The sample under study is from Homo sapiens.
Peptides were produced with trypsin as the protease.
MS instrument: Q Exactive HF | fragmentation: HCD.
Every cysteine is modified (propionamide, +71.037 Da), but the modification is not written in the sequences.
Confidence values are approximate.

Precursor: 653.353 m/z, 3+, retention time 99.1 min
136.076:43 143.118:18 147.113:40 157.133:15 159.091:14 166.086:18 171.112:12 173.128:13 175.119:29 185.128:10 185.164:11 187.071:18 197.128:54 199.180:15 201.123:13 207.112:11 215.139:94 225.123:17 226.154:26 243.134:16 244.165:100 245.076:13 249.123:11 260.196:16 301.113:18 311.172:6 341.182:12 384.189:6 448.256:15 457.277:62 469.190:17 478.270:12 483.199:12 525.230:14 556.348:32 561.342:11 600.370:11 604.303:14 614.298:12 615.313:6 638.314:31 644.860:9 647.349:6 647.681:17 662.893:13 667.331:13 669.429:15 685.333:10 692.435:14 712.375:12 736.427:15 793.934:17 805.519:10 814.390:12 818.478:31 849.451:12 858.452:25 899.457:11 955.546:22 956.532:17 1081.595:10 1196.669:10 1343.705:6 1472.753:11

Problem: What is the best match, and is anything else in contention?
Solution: ELEDFKLQHGSILGFPK - 0.99

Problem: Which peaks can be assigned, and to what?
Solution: [(147.113, "y(1)+"), (215.139, "a(2)+"), (225.123, "b(2)-H2O+"), (226.154, "y(2)-H2O+"), (243.134, "b(2)+"), (244.165, "y(2)+"), (448.256, "y(4)+"), (469.190, "b(4)-H2O+"), (478.270, "y(9)++"), (561.342, "y(5)+"), (647.349, "precursor-H2O+++"), (647.681, "precursor-NH3+++"), (662.893, "y(12)++"), (736.427, "y(13)++"), (793.934, "y(14)++"), (818.478, "y(8)+"), (849.451, "y(15)-H2O++"), (858.452, "y(15)++"), (955.546, "y(9)+"), (1196.669, "y(11)+")]

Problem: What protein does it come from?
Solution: Glutamate dehydrogenase 2, mitochondrial (GLUD2, P49448), residues 347 to 363 (not unique: other genes encoding it, 1).

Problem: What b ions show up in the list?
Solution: b2.